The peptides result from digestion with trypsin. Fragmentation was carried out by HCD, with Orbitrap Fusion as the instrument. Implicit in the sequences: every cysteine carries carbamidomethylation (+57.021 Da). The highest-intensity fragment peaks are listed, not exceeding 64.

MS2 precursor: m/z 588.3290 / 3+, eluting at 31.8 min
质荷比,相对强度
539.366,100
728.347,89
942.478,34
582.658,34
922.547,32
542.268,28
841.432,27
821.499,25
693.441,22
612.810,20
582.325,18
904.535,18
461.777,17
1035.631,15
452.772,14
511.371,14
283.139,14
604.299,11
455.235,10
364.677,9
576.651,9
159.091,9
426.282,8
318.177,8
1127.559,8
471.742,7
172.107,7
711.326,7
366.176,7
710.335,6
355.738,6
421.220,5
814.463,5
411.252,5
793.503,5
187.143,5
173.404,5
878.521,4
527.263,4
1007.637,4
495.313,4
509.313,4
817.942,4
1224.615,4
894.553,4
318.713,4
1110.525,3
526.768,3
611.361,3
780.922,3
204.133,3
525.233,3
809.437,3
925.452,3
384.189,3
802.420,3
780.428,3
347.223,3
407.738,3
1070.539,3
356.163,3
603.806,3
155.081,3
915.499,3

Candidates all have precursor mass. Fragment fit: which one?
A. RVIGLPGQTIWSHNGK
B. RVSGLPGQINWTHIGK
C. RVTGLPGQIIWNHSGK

A, i.e. RVIGLPGQTIWSHNGK.

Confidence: 0.99
Labelled peaks: 539.366 (b5); 728.347 (y6); 942.478 (y8); 582.658 (parent-NH3+++); 922.547 (b9); 542.268 (y5); 841.432 (y7); 821.499 (b8); 693.441 (b7); 612.810 (y11++); 582.325 (parent-H2O+++); 904.535 (b9-H2O); 461.777 (b9++); 1035.631 (b10); 452.772 (b9-H2O++); 511.371 (a5); 283.139 (internal PGQ); 604.299 (y11-NH3++); 455.235 (y4); 364.677 (y6++); 159.091 (imm(W)); 426.282 (b4); 318.177 (y3); 1127.559 (y10); 471.742 (y8++); 711.326 (y6-NH3); 710.335 (y6-H2O); 421.220 (y7++); 411.252 (b8++); 793.503 (a8); 527.263 (y9-NH3++); 1007.637 (a10); 509.313 (b10-H2O++); 1224.615 (y11); 894.553 (a9); 318.713 (b6++); 1110.525 (y10-NH3); 526.768 (y9-H2O++); 611.361 (b11++); 204.133 (y2); 925.452 (y8-NH3); 384.189 (internal PGQT); 780.428 (b14++); 347.223 (b7++); 1070.539 (y9); 356.163 (y6-NH3++); 603.806 (y11-H2O++); 155.081 (internal PG)